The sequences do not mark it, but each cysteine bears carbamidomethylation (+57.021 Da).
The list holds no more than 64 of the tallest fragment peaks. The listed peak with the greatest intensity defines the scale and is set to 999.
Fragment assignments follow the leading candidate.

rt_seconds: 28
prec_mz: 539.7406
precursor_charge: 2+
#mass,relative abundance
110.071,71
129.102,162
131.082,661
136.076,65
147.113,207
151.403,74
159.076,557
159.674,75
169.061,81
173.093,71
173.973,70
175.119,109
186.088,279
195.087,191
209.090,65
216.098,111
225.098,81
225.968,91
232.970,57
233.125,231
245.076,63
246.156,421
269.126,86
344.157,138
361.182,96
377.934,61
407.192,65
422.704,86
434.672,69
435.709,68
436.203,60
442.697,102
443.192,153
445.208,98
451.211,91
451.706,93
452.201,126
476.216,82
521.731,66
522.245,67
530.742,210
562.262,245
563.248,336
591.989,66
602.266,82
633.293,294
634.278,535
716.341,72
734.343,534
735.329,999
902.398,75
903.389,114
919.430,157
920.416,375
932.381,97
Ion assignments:
a2 131.082
b2 159.076
int. TA 173.093
y1 175.119
int. GQ 186.088
b3 216.098
y2 246.156
b4 344.157
y3 361.182
b5 445.208
y9-H2O++ 451.706
y9-NH3++ 452.201
y4 476.216
prec-H2O++ 530.742
y5 563.248
y6 634.278
y7 735.329
y9-H2O 902.398
y9-NH3 903.389
y9 920.416
Putative peptide: SAGQTASDN[+0.9840]AR [0.99]
PTMs: deamidation on N9 | Formula: C40H67N15O20 | Calculated mass: 1077.4687 Da | Precursor mass error: -1.9 ppm | Explained intensity: 57% | Bond coverage: 9 of 10 | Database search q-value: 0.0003 | Measured neutral mass: 1077.467 Da

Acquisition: Source organism: Scophthalmus maximus. Conditions of this sample: material: liver lipid droplets; time: 48 hours post-injection; treatment: PBS injection (control). Digestion protease: trypsin. Which instrument and fragmentation? Q Exactive HF and HCD.